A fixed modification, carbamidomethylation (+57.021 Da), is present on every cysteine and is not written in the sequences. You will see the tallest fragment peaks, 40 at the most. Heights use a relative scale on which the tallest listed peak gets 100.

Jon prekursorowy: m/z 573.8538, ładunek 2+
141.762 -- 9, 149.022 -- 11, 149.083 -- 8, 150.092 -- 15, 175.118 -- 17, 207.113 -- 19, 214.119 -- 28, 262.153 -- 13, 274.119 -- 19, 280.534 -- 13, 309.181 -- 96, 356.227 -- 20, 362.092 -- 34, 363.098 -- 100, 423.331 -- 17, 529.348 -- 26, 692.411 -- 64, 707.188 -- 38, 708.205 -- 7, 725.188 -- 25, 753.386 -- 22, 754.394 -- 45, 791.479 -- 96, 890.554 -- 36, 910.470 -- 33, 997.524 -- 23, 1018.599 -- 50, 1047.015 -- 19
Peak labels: 175.118 -> y1 +R, 529.348 -> y5, 692.411 -> y6 +Y, 791.479 -> y7 +V, 890.554 -> y8 +V, 1018.599 -> y10 +GA, 356.227 -> b4
Best candidate: KGAVVYGVVVR
Probability correct: 0.99
Alternative assignments: none close
PTMs: none
Formula: C53H91N15O13
Theoretical neutral mass: 1145.6921 Da
Explained intensity: 34%

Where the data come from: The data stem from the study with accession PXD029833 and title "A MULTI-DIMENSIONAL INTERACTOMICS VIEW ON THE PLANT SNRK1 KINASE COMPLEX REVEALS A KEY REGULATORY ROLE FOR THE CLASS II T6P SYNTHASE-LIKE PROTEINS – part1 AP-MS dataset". The analysed material came from Arabidopsis thaliana. Digestion of the proteins employed trypsin.